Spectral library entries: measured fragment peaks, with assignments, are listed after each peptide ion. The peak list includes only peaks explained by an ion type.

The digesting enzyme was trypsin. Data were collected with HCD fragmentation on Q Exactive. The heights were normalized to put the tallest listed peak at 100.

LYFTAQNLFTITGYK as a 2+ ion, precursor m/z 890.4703
129.102[34] y1-18
130.086[11] y1-17
136.076[100] immonium Y
147.113[21] y1
155.081[9] internal TA-18
173.092[7] internal TA
187.144[11] internal TI-28
197.128[9] internal TI-18
200.103[9] internal AQ
200.139[6] internal NL-28
215.139[14] internal TI
221.128[12] internal FT-28
228.134[12] internal NL
231.113[14] internal FT-18
243.109[6] internal QN
249.123[21] internal FT
249.159[93] a2
277.154[61] b2
283.143[11] internal YF-28
310.176[9] y2
311.138[7] internal YF
367.197[20] y3
424.222[7] b3
468.245[36] y4
581.328[16] y5
682.378[21] y6
829.445[23] y7
942.529[8] y8
1056.573[18] y9
1167.610[7] y10-17
1184.628[9] y10
1255.676[17] y11
1356.715[8] y12
1357.722[10] y12 M+1
Reliability: almost certain

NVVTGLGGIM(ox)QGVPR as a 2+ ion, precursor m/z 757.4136
175.119[24] y1
186.124[100] a2
214.119[87] b2
240.134[11] internal VTG-18
254.150[7] internal GVP
258.144[10] internal VTG
272.172[49] y2
295.176[5] b3-18
313.187[29] b3
428.262[8] y4
556.316[5] y5
639.356[6] y6-64
703.355[8] y6
809.462[12] y8-64
866.484[35] y9-64
873.461[13] y8
930.482[31] y9
979.573[7] y10-64
1036.590[19] y11-64
1100.589[14] y11
1137.637[28] y12-64
1201.636[18] y12
1236.705[8] y13-64
1300.705[7] y13
Reliability: almost certain